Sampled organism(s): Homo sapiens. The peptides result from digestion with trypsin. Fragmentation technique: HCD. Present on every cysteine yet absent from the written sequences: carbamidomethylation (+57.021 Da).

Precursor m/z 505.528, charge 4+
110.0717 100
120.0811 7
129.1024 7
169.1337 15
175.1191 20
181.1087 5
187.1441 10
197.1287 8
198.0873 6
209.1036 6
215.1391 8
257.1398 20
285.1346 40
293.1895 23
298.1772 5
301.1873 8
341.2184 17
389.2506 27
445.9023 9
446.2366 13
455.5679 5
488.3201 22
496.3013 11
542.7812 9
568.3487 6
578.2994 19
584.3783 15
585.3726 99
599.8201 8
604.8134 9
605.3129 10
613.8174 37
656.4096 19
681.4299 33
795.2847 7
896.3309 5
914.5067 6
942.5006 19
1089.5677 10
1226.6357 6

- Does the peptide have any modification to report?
  No modification to report.

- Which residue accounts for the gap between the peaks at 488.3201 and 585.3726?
  Between the peaks lies a gap of 97.0525, matching proline (P), for which the residue mass is 97.0528.

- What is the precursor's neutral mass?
  2018.083 Da, the result of (m/z minus 1.00728) times 4.

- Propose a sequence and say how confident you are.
  HFTVSLRDQAAHAPVTLR
Probability: 99%

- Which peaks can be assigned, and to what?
  110.0717 imm(H) | 120.0811 imm(F) | 169.1337 PV-CO internal | 175.1191 y1 | 181.1087 AH-CO internal | 187.1441 TL-CO internal | 197.1287 PV internal | 209.1036 AH internal | 215.1391 TL internal | 257.1398 a2 | 285.1346 b2 | 293.1895 y5++ | 298.1772 PVT internal | 389.2506 y3 | 488.3201 y4 | 542.7812 b9++ | 568.3487 y5-NH3 | 578.2994 b10++ | 585.3726 y5 | 604.8134 b11-H2O++ | 605.3129 b11-H2O++ iso1 | 613.8174 b11++ | 656.4096 y6 | 1226.6357 b11

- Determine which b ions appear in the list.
  b2, b9, b10 and b11.